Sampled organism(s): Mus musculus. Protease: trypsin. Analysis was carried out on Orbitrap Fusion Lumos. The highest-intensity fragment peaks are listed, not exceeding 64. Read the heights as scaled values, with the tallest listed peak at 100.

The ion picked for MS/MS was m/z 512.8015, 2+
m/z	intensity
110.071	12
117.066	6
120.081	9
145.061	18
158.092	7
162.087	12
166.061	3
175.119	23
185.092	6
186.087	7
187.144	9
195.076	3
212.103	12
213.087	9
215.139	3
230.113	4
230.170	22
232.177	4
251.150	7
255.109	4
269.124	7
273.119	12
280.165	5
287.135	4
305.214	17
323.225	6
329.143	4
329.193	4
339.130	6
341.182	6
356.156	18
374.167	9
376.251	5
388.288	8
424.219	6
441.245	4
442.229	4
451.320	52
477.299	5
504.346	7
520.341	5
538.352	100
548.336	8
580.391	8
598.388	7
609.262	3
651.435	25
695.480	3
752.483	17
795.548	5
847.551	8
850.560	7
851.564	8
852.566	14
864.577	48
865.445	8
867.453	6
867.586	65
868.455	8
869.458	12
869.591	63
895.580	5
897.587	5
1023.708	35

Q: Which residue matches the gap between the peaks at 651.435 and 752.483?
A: Delta = 101.048; match: threonine (T) (residue mass 101.048).

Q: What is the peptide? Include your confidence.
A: SGQTLSK(tmtpro)
Match confidence: 0.98

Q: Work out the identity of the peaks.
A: 117.066: a2 | 145.061: b2 | 255.109: b3-18 | 269.124: int GQT-18 | 273.119: b3 | 287.135: int GQT | 305.214: tag ion | 356.156: b4-18 | 374.167: b4 | 451.320: y1 | 520.341: y2-18 | 538.352: y2 | 651.435: y3 | 752.483: y4